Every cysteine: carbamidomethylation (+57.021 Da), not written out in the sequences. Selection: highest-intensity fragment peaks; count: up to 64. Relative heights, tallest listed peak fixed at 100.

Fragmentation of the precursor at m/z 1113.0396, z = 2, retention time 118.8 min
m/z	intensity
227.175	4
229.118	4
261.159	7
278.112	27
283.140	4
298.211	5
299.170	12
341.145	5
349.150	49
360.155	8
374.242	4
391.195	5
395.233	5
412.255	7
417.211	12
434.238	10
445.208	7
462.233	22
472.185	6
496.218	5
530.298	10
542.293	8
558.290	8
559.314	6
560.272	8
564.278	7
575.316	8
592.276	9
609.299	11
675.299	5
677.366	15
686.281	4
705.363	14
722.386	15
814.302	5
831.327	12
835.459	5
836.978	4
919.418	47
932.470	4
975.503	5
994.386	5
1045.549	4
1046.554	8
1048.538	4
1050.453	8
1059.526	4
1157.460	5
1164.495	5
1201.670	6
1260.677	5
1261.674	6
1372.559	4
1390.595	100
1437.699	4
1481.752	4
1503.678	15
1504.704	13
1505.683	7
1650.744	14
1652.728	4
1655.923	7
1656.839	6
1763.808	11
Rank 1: YNAILFIPENMPFDYYSK
Estimated confidence: 0.99
Alternative assignments: none close
PTMs: none | Formula: C107H149N21O29S | Theoretical neutral mass: 2224.0551 Da | Precursor mass error: +4.3 ppm | Explained intensity: 66% | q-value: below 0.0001 | Source protein: Chaperone protein HtpG (htpG, A0ABN3ZK14) | Organism: Bacillus atrophaeus
Explained peaks: IL internal (227.175), LF internal (261.159), b_2 (278.112), AIL internal (298.211), NAI internal (299.170), PEN internal (341.145), b_3 (349.150), PFD internal (360.155), ILF internal (374.242), NAIL internal (412.255), a_4 (434.238), b_4-NH3 (445.208), b_4 (462.233), PENM internal (472.185), b_5-NH3 (558.290), y_4 (560.272), b_5 (575.316), y_5 (675.299), PFDYY internal (686.281), b_6-NH3 (705.363), b_6 (722.386), b_7 (835.459), y_7 (919.418), y_8 (1050.453), y_9 (1164.495), y_11 (1390.595), y_12 (1503.678), y_13 (1650.744), y_14 (1763.808)

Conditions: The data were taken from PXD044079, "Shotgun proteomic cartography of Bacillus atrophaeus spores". Organism: Bacillus atrophaeus ATCC 9372. Spore proteins briefly migrated on SDS-PAGE, excised as a single band, trypsin digested, and analysed by LC-MS/MS on a Q Exactive HF. Experimental condition: strain: ATCC 9372; material: spores; extract: SDS-PAGE single band, trypsin digest. Protein cleavage by trypsin. Instrument used: Q Exactive HF.